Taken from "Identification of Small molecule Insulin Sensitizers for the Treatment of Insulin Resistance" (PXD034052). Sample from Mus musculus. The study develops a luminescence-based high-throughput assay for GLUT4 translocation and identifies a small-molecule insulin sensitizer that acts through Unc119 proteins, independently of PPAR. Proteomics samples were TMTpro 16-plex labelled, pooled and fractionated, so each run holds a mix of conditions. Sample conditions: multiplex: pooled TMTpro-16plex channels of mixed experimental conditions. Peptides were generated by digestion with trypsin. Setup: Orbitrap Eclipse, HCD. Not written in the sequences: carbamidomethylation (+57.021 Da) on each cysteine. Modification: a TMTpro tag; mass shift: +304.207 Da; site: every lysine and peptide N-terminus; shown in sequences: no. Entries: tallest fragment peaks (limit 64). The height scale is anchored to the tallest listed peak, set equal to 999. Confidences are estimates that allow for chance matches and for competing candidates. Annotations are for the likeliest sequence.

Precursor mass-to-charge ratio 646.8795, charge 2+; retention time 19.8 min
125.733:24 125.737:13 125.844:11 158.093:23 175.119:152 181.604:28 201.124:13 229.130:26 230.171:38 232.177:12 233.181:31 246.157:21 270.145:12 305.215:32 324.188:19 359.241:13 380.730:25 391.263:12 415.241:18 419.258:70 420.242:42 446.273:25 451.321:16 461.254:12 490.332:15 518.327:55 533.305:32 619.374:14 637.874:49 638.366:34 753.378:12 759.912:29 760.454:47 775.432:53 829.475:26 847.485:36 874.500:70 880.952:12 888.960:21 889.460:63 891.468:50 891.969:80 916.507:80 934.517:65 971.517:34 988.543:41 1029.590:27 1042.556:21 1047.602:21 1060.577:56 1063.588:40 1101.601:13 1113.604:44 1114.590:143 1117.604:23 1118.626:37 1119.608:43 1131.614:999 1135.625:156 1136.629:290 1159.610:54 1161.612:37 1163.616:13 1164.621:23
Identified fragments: y1 at 175.119, y2 at 246.157, y3 at 359.241, y4 at 446.273, y5 at 533.305, y7 at 775.432, y8 at 874.500, b1 at 419.258, b2 at 518.327, b4 at 760.454, b5 at 847.485, b6 at 934.517, b7 at 1047.602, y1-NH3 at 158.093, y2-NH3 at 229.130, b5-H2O at 829.475, b6-H2O at 916.507, b7-H2O at 1029.590, a1 at 391.263, a2 at 490.332, a3 at 619.374, precursor-H2O²⁺ at 637.874, precursor-NH3²⁺ at 638.366, whole tag at 305.215
Potential peptides:
1) NVELSSLAR (firm)
Modifications: only the fixed ones | Calculated mass: 1291.7421 Da | Precursor mass error: +1.8 ppm | Bonds covered: 7 of 8 | Source protein: Acidic leucine-rich nuclear phosphoprotein 32 family member E (Anp32e, P97822) | Protein's organism: Mus musculus | Observed mass: 1291.744 Da | Specificity: one end was not made by the enzyme | Residues whose order the peaks leave open: E3-L4